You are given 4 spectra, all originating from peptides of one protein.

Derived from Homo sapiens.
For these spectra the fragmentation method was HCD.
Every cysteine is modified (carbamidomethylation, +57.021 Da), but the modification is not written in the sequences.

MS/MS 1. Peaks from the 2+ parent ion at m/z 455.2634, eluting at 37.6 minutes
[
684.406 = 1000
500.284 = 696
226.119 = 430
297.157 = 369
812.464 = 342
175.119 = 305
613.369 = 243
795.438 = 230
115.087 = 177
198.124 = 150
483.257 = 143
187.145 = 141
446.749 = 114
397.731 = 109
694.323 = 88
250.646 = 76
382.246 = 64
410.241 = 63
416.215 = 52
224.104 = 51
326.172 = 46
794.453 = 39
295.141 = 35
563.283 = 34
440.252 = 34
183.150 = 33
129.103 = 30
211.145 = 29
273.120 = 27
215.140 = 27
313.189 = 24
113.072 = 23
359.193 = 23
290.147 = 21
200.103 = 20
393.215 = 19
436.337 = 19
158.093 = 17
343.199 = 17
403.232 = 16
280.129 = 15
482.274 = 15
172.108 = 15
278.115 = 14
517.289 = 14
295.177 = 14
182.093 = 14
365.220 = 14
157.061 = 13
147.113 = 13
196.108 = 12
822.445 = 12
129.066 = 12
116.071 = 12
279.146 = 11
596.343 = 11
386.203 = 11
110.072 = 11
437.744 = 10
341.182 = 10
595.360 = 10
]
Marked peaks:
175.119	y1
290.147	y2
403.232	y3
500.284	y4
250.646	y4++
613.369	y5
684.406	y6
812.464	y7
226.119	b2
297.157	b3
410.241	b4
158.093	y1-NH3
273.120	y2-NH3
386.203	y3-NH3
482.274	y4-H2O
483.257	y4-NH3
595.360	y5-H2O
596.343	y5-NH3
794.453	y7-H2O
795.438	y7-NH3
397.731	y7-H2O++
279.146	b3-H2O
280.129	b3-NH3
393.215	b4-NH3
198.124	a2
382.246	a4
446.749	precursor-NH3++
172.108	internal-QA-CO
183.150	internal-LP-CO
200.103	internal-QA
211.145	internal-LP
313.189	internal-QAL
326.172	internal-PLD
Top candidate: PQALPLDR
Assignment confidence: 99%
Runners-up: none in contention

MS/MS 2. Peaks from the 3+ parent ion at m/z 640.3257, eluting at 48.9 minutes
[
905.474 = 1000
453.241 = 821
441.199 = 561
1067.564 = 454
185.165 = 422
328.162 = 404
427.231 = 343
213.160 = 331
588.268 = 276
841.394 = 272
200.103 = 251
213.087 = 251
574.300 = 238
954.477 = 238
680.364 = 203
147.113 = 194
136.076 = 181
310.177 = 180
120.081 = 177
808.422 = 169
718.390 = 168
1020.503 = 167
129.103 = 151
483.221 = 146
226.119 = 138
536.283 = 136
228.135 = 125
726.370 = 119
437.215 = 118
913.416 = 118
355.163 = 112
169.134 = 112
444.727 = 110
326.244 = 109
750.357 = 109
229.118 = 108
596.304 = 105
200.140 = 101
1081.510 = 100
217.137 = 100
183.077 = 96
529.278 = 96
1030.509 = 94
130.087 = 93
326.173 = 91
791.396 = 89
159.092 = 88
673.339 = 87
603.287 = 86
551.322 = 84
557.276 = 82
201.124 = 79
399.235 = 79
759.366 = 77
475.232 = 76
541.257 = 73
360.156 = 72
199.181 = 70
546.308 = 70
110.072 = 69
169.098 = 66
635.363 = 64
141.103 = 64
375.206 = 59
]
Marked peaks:
147.113	y1
310.177	y2
551.322	y4
680.364	y5
808.422	y6
905.474	y7
453.241	y7++
1020.503	y8
673.339	y11++
200.103	b2
328.162	b3
427.231	b4
574.300	b5
129.103	y1-H2O
130.087	y1-NH3
791.396	y6-NH3
444.727	y7-NH3++
183.077	b2-NH3
557.276	b5-NH3
399.235	a4
546.308	a5
200.140	internal-QV-CO
201.124	internal-DL-CO
213.087	internal-PD
226.119	internal-PQ
228.135	internal-QV
229.118	internal-DL
326.173	internal-PDL
355.163	internal-PQE
360.156	internal-FPD
375.206	internal-QVF
441.199	internal-PDLD
483.221	internal-PQEQ
596.304	internal-PQEQL
759.366	internal-PQEQLY
120.081	immonium F
136.076	immonium Y
Top candidate: AQQVFPDLDPQEQLYK
Assignment confidence: 99%
Runners-up: none in contention

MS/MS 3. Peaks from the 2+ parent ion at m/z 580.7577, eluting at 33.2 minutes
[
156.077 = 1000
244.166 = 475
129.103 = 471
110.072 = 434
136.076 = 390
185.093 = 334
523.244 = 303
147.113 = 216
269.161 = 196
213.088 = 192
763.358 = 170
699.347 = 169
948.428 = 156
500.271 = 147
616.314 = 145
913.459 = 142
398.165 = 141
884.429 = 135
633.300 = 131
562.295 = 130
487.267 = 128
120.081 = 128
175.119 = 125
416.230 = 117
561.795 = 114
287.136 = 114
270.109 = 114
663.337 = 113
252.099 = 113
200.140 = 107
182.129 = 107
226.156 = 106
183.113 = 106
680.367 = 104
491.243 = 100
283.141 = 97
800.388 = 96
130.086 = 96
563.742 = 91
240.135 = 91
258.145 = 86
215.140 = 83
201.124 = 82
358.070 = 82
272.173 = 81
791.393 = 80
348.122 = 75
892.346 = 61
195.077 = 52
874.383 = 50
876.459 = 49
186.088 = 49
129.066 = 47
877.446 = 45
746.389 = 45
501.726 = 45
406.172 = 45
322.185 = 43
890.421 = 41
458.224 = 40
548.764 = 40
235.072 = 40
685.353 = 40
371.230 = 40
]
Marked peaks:
156.077	y1
269.161	y2
416.230	y3
487.267	y4
616.314	y5
948.428	y8
523.244	y9++
213.088	b2
270.109	b3
398.165	b4
892.346	b8
699.347	y6-CH4SO
874.383	y7-NH3
884.429	y8-CH4SO
491.243	y9-CH4SO++
195.077	b2-H2O
252.099	b3-H2O
185.093	a2
186.088	internal-GQ
283.141	internal-PGQ
348.122	internal-M[+15.9949]EA
110.072	immonium H
120.081	immonium F
Top candidate: DPGQM[+15.9949]EAFLH
Assignment confidence: 99%
Runners-up: none in contention

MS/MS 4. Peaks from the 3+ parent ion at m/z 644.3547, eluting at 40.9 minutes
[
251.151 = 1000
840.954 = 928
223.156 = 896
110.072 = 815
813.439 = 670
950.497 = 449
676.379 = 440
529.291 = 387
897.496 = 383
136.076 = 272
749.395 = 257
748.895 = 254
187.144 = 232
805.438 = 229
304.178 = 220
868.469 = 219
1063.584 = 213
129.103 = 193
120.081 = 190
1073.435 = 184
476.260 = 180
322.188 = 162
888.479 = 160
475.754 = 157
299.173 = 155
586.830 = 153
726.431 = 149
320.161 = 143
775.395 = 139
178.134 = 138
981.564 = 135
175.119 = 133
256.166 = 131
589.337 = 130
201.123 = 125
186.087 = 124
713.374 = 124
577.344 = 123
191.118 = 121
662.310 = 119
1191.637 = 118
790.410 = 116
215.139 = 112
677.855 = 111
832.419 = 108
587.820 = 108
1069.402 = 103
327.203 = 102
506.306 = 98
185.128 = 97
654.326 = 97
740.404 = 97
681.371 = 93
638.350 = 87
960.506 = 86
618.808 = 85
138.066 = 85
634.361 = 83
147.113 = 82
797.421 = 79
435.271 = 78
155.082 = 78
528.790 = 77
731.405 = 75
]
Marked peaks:
320.161	y3
476.260	y4
676.379	y6
813.439	y7
950.497	y8
475.754	y8++
1063.584	y9
1191.637	y10
677.855	y11++
713.374	y12++
748.895	y13++
805.438	y14++
840.954	y15++
897.496	y16++
251.151	b2
322.188	b3
435.271	b4
506.306	b5
577.344	b6
740.404	b7
868.469	b8
981.564	b9
888.479	y16-H2O++
304.178	b3-H2O
223.156	a2
638.350	precursor-H2O+++
155.082	internal-PG
185.128	internal-LA
201.123	internal-SL
256.166	internal-ALA
327.203	internal-ALAA
110.072	immonium H
120.081	immonium F
136.076	immonium Y
749.395	y13++ iso1
Top candidate: HLALAAYQIHHSLRPGF
Assignment confidence: 99%
Runners-up: none in contention

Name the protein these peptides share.
Hyaluronidase-3 (HYAL3, O43820).

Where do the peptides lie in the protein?
PQALPLDR (96-103), HLALAAYQIHHSLRPGF (104-120), AQQVFPDLDPQEQLYK (153-168), DPGQMEAFLH (371-380).

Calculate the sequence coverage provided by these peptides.
Coverage = 51/417 residues = 12%.